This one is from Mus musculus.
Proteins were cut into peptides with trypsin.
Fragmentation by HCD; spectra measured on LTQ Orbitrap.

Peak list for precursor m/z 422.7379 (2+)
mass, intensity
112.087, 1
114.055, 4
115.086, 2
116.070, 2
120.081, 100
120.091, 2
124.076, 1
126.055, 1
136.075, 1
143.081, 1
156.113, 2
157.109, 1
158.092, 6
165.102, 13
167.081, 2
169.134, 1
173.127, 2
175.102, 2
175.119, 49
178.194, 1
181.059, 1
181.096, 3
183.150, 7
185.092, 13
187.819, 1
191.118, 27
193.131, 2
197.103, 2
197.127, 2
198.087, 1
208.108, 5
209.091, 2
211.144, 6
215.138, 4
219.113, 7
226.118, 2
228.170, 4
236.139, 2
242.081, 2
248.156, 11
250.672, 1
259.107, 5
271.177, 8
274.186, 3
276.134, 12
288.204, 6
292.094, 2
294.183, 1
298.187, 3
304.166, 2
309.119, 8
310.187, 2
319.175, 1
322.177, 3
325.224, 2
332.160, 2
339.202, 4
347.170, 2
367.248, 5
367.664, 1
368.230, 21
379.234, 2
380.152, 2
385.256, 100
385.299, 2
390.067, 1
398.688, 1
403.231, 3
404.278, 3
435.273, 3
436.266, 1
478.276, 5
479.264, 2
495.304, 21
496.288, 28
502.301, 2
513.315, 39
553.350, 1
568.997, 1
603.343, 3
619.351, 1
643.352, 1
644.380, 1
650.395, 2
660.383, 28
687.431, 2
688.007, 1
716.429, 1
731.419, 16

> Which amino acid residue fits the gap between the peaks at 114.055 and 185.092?
The gap equals 71.037 and corresponds to alanine (A), which has a residue mass of 71.037.

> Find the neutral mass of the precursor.
With 1.00728 as the proton mass, (m/z − 1.00728) × 2 = 843.461 Da.

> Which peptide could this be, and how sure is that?
  (ac)-AAFQPLR (0.99)

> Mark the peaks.
112.087: imm R-NH3
114.055: b1
120.081: imm F
157.109: y1-H2O
158.092: y1-NH3
167.081: b2-H2O
175.119: y1
183.150: int(PL-CO)
185.092: b2
191.118: int(AF-CO)
211.144: int(PL)
219.113: int(AF)
226.118: int(QP)
271.177: y2-NH3
276.134: int(FQ)
288.204: y2
304.166: a3
332.160: b3
339.202: int(QPL)
347.170: int(AFQ)
367.248: y3-H2O
368.230: y3-NH3
385.256: y3
495.304: y4-H2O
496.288: y4-NH3
513.315: y4
643.352: y5-NH3
660.383: y5
731.419: y6

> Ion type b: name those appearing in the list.
b1, b2 and b3.

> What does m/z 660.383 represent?
m/z 660.383 is identified as y5, representing the last 5 residues (FQPLR), charge 1+.

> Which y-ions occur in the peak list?
y1, y2, y3, y4, y5 and y6.

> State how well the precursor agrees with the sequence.
Theory gives m/z 422.7374; the error is then +1.1 ppm.